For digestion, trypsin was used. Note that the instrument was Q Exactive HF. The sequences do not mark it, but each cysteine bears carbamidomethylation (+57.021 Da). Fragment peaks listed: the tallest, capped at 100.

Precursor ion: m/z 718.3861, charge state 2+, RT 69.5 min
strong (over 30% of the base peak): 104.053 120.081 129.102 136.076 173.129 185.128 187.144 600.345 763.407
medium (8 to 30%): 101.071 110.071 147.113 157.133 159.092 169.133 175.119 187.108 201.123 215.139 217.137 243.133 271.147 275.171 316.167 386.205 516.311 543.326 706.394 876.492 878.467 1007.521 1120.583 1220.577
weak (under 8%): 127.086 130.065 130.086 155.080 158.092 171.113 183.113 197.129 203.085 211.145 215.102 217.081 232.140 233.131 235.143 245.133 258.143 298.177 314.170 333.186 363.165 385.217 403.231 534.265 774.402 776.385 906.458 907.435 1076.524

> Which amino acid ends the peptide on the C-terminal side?
The residue is lysine (K).

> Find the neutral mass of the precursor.
1434.758 Da, which is the difference m/z − 1.00728 multiplied by 2.

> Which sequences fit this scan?
IAMLESQFLQQK
Confidence: 99%

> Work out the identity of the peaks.
- y1, 147.113
- y2, 275.171
- y3, 403.231
- y4, 516.311
- y7, 878.467
- y8, 1007.521
- y9, 1120.583
- b2, 185.128
- b3, 316.167
- y1-18, 129.102
- y1-17, 130.086
- y2-17, 258.143
- y3-18, 385.217
- y3-17, 386.205
- y6-17, 774.402
- a2, 157.133
- SQF internal, 363.165
- immonium Q, 101.071
- immonium M, 104.053
- immonium F, 120.081

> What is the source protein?
Protein kinase domain-containing protein (DPMN_067471, A0A9D4BTK8), residues 1066 to 1077.

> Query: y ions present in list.
y1, y2, y3, y4, y7, y8 and y9.

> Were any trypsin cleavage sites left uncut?
The peptide contains none.

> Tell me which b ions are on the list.
b2 and b3.